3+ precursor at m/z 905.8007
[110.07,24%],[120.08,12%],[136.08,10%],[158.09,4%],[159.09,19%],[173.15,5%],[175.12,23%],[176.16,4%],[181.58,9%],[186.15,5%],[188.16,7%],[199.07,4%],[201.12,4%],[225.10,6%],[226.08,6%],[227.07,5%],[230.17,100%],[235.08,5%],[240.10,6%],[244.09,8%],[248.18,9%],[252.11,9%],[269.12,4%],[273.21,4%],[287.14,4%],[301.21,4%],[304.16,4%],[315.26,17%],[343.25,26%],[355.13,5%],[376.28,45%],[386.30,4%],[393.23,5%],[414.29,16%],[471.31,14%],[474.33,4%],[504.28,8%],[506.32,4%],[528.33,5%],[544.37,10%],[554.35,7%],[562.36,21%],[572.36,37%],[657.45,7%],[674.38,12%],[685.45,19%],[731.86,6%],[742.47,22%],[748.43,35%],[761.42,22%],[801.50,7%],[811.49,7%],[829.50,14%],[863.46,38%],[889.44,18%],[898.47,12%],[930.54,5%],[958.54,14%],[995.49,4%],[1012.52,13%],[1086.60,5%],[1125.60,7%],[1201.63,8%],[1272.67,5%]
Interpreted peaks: y1 = 175.12, y2 = 304.16, y4 = 504.28, y6 = 674.38, y7 = 761.42, y8 = 898.47, y9 = 1012.52, y10 = 1125.60, y11 = 1272.67, b1 = 343.25, b2 = 414.29, b3 = 471.31, b4 = 572.36, b5 = 685.45, b6 = 742.47, b7 = 829.50, b8 = 958.54, b9 = 1086.60, b10 = 1201.63, y1-NH3 = 158.09, y2-NH3 = 287.14, y9-NH3 = 995.49, b4-H2O = 554.35, b7-H2O = 811.49, a1 = 315.26, a2 = 386.30, a4 = 544.37, a5 = 657.45, a7 = 801.50, a8 = 930.54, int IS = 201.12, int HS = 225.10, int QD = 244.09, int NH = 252.11, Imm-H = 110.07, Imm-F = 120.08, whole tag = 230.17
Hits:
1) (tmt)-LAGTLGSEQDQNFLNHSGISLER (almost certain)
Formula: C113[13C]4H188N33[15N]O40 | Precursor error: -0.9 ppm | Cleavages seen: 19 of 22 | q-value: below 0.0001 | Observed mass: 2714.380 Da

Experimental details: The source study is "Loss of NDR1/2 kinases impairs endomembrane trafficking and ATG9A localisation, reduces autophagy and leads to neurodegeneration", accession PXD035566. Taxon: Mus musculus. Sample conditions: strain: C57BL/6J background; material: hippocampus; time: postnatal day 20; extract: total proteome (phospho-enrichment flow-through), high-pH reversed-phase fraction; tmt mix: 5 control and 5 Ndr1/2 double knockout hippocampi; fraction: high-pH fraction 4. For digestion, trypsin was used. These are HCD spectra acquired on Orbitrap Eclipse.